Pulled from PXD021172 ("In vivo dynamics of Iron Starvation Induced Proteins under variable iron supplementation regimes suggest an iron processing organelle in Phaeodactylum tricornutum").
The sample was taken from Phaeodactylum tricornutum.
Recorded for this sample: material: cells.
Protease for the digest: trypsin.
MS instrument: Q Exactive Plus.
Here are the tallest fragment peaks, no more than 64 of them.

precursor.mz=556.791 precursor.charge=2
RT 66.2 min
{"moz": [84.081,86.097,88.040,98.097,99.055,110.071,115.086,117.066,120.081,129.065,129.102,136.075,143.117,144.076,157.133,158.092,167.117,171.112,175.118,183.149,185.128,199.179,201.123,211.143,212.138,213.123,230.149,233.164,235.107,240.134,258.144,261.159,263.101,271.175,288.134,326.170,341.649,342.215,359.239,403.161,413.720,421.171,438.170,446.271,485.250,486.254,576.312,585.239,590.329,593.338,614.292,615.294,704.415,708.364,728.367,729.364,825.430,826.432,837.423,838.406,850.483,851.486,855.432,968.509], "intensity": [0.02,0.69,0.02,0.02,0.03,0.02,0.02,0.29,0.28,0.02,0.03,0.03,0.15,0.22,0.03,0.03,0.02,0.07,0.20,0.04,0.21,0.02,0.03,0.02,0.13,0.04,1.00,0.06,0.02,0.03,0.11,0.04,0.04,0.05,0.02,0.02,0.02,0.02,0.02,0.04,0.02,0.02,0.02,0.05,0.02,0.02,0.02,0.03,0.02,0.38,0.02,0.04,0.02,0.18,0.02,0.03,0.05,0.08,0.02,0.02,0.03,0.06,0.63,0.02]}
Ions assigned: y1 +R = 175.12, y3 +AI = 359.24, y4 +S = 446.27, y5 +F = 593.34, y6 +D = 708.36, y7 +F = 855.43, y8 +I = 968.51, b2 +[Carbamidomethyl]-SI = 258.14, y1-NH3 = 158.09, y2-NH3 = 271.18, y3-NH3 = 342.22, y5-NH3 = 576.31, y7-H2O = 837.42, y7-NH3 = 838.41, b2-H2O = 240.13, a1 = 117.07, a2 = 230.15, internal AI-CO = 157.13, internal AI = 185.13, internal IF-CO = 233.16, internal FS = 235.11, internal IF = 261.16, internal FD = 263.10, internal DFSA = 421.17, imm. L/I = 86.10, imm. D = 88.04, imm. F = 120.08
Interpretation: [Carbamidomethyl]-SIFDFSAIR
ID confidence: good, 85%
Molecular formula: C51H77N13O15
Intensity explained: 75%
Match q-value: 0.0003
From protein: UDP-Glucose-Pyrophosphorylase/Phosphoglucomutase (UGP/PGM, B7GE51)
Residues: 677-685
Species: Phaeodactylum tricornutum
Stretches of unproven order: A7-I8